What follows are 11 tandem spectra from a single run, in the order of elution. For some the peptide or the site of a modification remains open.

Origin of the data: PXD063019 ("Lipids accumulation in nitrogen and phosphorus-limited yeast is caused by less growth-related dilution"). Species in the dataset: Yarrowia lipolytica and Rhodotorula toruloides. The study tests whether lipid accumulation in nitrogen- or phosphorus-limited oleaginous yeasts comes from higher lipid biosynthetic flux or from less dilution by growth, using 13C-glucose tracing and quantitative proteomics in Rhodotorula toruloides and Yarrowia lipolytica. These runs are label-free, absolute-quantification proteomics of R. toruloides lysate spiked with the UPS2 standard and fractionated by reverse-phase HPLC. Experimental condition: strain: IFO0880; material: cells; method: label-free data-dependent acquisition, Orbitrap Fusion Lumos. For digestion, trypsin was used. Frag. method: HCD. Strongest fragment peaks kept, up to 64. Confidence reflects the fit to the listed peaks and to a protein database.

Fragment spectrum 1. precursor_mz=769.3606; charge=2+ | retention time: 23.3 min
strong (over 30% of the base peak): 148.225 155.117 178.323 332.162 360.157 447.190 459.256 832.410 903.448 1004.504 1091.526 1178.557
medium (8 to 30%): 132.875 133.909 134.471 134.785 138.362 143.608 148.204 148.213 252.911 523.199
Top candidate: TSGGGSSN[+0.9840]VGSPTGLMK (confidence 0.40)
Observed mass: 1536.707 Da
Annotation:
1178.557: y12
360.157: b5
1091.526: y11
1004.504: y10
447.190: b6

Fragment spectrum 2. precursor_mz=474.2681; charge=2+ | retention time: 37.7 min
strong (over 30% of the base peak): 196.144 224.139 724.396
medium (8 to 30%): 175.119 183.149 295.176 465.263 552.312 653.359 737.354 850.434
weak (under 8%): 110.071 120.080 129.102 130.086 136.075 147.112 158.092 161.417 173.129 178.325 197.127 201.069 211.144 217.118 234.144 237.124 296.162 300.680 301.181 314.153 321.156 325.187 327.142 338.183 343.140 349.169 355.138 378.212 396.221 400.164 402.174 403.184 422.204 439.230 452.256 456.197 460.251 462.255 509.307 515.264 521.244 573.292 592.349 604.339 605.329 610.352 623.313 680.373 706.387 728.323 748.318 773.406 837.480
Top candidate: unknown
Observed mass: 946.522 Da

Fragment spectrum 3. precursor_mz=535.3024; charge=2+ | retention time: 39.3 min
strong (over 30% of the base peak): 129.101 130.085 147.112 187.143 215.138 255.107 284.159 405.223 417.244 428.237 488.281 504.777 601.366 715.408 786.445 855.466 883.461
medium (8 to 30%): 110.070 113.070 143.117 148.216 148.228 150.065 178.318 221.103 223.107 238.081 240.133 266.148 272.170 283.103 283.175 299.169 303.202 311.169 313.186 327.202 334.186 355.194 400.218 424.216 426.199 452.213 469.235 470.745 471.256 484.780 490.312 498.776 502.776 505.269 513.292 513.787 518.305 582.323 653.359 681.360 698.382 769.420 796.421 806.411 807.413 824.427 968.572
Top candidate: TLS[-18.0106]ANLANGVK (confidence 0.90)
Monoisotopic mass: 1068.5928 Da
Error: -2.3 ppm
Intensity explained: 64%
Backbone bonds with an ion: 10 of 10
Observed mass: 1068.590 Da
Annotation:
715.408: y7
488.281: y5
601.366: y6
187.143: a2
855.466: y9
147.112: y1
428.237: y9^2
284.159: b3
417.244: y4
130.085: y1-NH3
255.107: int(S[-18.0106]AN)
786.445: y8
129.101: y1-H2O
215.138: b2
327.202: a4
484.780: y10^2
824.427: b9
698.382: y7-NH3
303.202: y3
469.235: b5
452.213: b5-NH3
400.218: y4-NH3
582.323: b6
471.256: y5-NH3
769.420: y8-NH3
355.194: b4
806.411: b9-H2O
653.359: b7
299.169: int(ANL)
266.148: b3-H2O

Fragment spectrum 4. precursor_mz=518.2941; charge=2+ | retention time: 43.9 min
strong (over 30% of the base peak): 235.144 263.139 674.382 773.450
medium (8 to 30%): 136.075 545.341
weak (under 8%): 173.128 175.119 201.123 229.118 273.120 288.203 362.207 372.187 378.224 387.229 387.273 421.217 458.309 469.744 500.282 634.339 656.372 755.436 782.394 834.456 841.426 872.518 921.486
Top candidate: YVVESAVIR (confidence 0.99)
Monoisotopic mass: 1034.5760 Da
Error: -2.3 ppm
Intensity explained: 93%
Backbone bonds with an ion: 8 of 8
Observed mass: 1034.574 Da
Termini: one end was not made by the enzyme
Annotation:
773.450: y7
235.144: a2
674.382: y6
263.139: b2
136.075: Imm-Y
545.341: y5
872.518: y8
229.118: int(VE)
458.309: y4
362.207: b3
201.123: int(VE-CO)
175.119: y1
387.229: y7^2
656.372: y6-H2O
378.224: y7-H2O^2
387.273: y3
755.436: y7-H2O
288.203: y2

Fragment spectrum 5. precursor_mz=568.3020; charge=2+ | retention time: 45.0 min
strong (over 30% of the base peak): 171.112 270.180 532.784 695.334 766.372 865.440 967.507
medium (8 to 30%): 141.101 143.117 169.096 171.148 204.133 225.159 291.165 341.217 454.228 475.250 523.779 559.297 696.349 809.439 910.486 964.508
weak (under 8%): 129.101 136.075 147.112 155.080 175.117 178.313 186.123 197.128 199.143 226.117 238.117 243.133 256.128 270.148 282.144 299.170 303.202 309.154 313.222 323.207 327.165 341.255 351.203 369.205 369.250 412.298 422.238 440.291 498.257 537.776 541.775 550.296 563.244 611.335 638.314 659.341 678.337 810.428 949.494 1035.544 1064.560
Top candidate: APGTIELYSGK (confidence 0.99)
Monoisotopic mass: 1134.5921 Da
Error: -2.3 ppm
Intensity explained: 53%
Backbone bonds with an ion: 9 of 10
Observed mass: 1134.589 Da
Termini: one end was not made by the enzyme
Annotation:
532.784: y10^2
967.507: y9
696.349: y6
523.779: y10-H2O^2
141.101: a2
809.439: y7
291.165: y3
559.297: prec-H2O^2
910.486: y8
169.096: b2
204.133: y2
454.228: y4
475.250: y9-H2O^2
1064.560: y10
256.128: int(PGT)
949.494: y9-H2O
327.165: b4
147.112: y1
155.080: int(PG)
226.117: b3
309.154: b4-H2O
129.101: y1-H2O
136.075: Imm-Y
238.117: int(PGT-H2O)
498.257: int(PGTIE)
299.170: a4
186.123: y2-H2O
678.337: y6-H2O
243.133: int(IE)
611.335: int(PGTIEL)
422.238: b5-H2O

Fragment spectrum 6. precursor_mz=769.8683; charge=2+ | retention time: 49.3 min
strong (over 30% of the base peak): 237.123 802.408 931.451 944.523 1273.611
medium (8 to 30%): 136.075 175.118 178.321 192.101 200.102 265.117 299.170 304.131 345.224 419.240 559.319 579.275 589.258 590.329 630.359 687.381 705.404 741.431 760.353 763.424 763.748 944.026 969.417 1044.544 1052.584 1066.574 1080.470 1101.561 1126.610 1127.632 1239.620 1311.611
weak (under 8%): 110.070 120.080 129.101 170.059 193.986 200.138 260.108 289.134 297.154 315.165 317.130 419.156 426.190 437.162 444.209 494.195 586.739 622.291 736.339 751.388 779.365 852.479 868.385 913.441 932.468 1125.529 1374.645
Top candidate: YTGDGIEDGAVDGLR with an M+1 precursor (confidence 0.90)
Monoisotopic mass: 1536.7056 Da
Intensity explained: 51%
Backbone bonds with an ion: 11 of 14
Observed mass: 1537.722 Da (M+1 peak)
Annotation:
931.451: y9
1273.611: y13
802.408: y8
237.123: a2
687.381: y7
1101.561: y11
136.075: Imm-Y
175.118: y1
345.224: y3
265.117: b2
1044.544: y10
760.353: prec-H2O^2
559.319: y5
630.359: y6
304.131: b3-H2O
589.258: b6-H2O
437.162: b4
913.441: y9-H2O
1374.645: y14
494.195: b5
419.156: b4-H2O

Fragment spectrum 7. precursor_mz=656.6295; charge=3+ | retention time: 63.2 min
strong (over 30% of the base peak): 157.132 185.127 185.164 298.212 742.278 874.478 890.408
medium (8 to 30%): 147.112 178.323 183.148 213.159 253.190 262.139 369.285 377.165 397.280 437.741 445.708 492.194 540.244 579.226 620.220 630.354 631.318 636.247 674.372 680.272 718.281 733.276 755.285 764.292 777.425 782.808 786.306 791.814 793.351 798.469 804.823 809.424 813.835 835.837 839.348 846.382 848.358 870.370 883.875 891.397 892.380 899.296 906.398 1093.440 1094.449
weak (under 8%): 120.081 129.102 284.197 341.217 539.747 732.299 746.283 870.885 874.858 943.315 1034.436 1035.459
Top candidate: LAIVGVDTGAQPITSDDDK + an iron(III) ion in place of three protons (+52.911 Da) (site open) (confidence 0.90)
Observed mass: 1966.867 Da
Annotation:
185.127: b2
298.212: b3
157.132: a2
890.408: y8
185.164: int(IV-CO)
680.272: y6
445.708: y8^2
262.139: y2
213.159: int(IV)
786.306: y15^2
579.226: y5
397.280: b4
147.112: y1
835.837: y16^2
369.285: a4
377.165: y3
793.351: y7
492.194: y4
892.380: y17^2
129.102: y1-H2O
341.217: int(AIVG)
284.197: int(AIV)

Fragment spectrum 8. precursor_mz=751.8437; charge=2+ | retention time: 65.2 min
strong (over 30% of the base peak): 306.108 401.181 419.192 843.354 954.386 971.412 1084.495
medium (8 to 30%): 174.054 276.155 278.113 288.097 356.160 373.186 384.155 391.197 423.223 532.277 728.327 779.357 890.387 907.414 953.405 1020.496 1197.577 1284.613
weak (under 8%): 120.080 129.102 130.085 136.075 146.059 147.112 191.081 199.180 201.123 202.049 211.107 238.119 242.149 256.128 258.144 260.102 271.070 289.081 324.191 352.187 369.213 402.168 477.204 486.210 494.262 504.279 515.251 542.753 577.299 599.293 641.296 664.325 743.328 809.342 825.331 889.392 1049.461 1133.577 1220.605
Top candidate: W[+31.9898]SLLQDSM[+15.9949]AFEK (confidence 0.90)
Monoisotopic mass: 1501.6759 Da
Error: -2.0 ppm
Intensity explained: 83%
Backbone bonds with an ion: 11 of 11
Observed mass: 1501.673 Da
Annotation:
971.412: y8
1084.495: y9
843.354: y7
419.192: b3
306.108: b2
401.181: b3-H2O
954.386: y8-NH3
728.327: y6
1020.496: y9-CH4SO
288.097: b2-H2O
907.414: y8-CH4SO
1197.577: y10
391.197: a3
779.357: y7-CH4SO
423.223: y3
532.277: b4
1284.613: y11
278.113: a2
953.405: y8-H2O
276.155: y2
494.262: y4
147.112: y1
191.081: a1
258.144: y2-H2O
1133.577: y10-CH4SO
486.210: y8^2
664.325: y6-CH4SO
542.753: y9^2
641.296: y5
599.293: y10^2
477.204: y8-H2O^2
242.149: int(LQ)
504.279: a4
120.080: Imm-F
201.123: int(SL)
130.085: y1-NH3
743.328: prec-NH3^2
577.299: y5-CH4SO
129.102: y1-H2O

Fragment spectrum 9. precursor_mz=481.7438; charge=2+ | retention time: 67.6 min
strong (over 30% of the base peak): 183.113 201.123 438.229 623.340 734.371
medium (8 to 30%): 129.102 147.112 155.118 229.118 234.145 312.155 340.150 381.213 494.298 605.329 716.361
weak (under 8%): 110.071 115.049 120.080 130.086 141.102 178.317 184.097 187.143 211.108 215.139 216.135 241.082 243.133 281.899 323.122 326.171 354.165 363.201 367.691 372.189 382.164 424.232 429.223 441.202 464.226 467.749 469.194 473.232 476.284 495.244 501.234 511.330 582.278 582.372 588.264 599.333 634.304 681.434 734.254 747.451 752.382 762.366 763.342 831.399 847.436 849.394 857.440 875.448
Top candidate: DLE[-18.0106]EIFSK (confidence 0.45) / DLE[-18.0106]ELFSK (confidence 0.45)
Observed mass: 961.473 Da
Annotation (best match):
734.371: y6
201.123: a2
623.340: y5
234.145: y2
381.213: y3
716.361: y6-H2O
605.329: y5-H2O
494.298: y4
312.155: a3
229.118: b2
340.150: b3
129.102: y1-H2O
147.112: y1
120.080: Imm-F
211.108: b2-H2O
469.194: b4
216.135: y2-H2O
130.086: y1-NH3
215.139: int(EI-CO)
354.165: int(LE[-18.0106]E)
424.232: y7^2
473.232: prec-NH3^2
363.201: y3-H2O
501.234: int(E[-18.0106]EIF)
367.691: y6^2
582.278: b5
243.133: int(EI)
476.284: y4-H2O
241.082: int(E[-18.0106]E)

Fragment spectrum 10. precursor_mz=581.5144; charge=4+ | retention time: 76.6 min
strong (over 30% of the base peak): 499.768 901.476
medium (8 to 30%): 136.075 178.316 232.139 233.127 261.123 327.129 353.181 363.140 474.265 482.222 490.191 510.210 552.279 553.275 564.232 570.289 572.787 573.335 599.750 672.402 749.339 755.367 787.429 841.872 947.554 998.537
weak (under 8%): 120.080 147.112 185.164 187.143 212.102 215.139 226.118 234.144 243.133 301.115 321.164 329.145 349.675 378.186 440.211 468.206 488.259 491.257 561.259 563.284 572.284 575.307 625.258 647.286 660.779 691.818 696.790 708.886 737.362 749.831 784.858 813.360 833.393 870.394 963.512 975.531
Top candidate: QQLEAAGGADAIAAAVAEAQAESK, carrying an iron(III) ion in place of three protons (+52.911 Da) at an undetermined site (confidence 0.40)
Observed mass: 2322.028 Da
Annotation:
570.289: b5
841.872: y18^2
482.222: b4-NH3
755.367: b8
552.279: b5-H2O
599.750: y12^2
564.232: y11^2
353.181: b3-NH3
737.362: b8-H2O
813.360: y17^2
691.818: y14^2
647.286: y13-H2O^2
147.112: y1
234.144: y2

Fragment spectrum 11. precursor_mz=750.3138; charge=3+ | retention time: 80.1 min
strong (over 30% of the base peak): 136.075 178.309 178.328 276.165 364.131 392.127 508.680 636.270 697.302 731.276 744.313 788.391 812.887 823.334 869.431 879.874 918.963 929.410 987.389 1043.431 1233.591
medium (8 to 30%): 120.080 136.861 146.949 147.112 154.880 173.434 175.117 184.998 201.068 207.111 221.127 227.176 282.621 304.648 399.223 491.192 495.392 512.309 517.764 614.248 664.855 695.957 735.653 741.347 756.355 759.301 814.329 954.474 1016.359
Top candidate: YC[+125.0477]VLQMDPSFNPGTQETR, carrying a calcium ion in place of two protons (+37.947 Da) at an undetermined site (confidence 0.90)
Observed mass: 2247.920 Da
Annotation:
879.874: y15^2
929.410: y16^2
744.313: prec-H2O^3
276.165: y2
364.131: a2
392.127: b2
136.075: Imm-Y
823.334: y14^2
1233.591: y11
788.391: y7
1043.431: y17^2
759.301: y13^2
491.192: b3
695.957: y17^3
814.329: y14-H2O^2
1016.359: b7
175.117: y1
120.080: Imm-F